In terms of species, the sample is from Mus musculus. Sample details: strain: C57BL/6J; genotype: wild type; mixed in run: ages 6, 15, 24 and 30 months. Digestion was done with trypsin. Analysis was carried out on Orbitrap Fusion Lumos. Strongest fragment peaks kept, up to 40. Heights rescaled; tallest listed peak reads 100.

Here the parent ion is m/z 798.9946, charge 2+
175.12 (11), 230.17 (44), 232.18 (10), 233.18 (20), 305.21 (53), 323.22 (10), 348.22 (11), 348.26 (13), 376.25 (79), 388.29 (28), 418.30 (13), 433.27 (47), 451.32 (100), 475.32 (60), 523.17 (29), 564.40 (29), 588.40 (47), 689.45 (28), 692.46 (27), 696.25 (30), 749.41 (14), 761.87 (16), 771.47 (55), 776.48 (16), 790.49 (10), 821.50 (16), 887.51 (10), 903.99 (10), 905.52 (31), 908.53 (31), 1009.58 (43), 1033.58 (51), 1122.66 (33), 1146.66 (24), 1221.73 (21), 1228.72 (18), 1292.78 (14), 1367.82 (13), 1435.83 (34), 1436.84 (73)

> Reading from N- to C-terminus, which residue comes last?
Lysine (K)

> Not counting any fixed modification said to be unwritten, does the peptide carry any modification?
Yes: a TMTpro tag on the N-terminus and a TMTpro tag on K9.

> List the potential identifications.
- [TMTpro]-AVLTSEQLK[TMTpro], near certain

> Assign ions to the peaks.
ion	m/z
y1	451.32
y2	564.40
y3	692.46
y4	821.50
y5	908.53
y6	1009.58
y7	1122.66
y8	1221.73
b1	376.25
b2	475.32
b3	588.40
b4	689.45
b5	776.48
b6	905.52
b7	1033.58
b8	1146.66
b6-H2O	887.51
a1	348.26
cleaved tag	305.21

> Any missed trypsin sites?
There are none.

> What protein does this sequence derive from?
Histidine--tRNA ligase, mitochondrial (Hars2, Q99KK9), residues 38 to 46.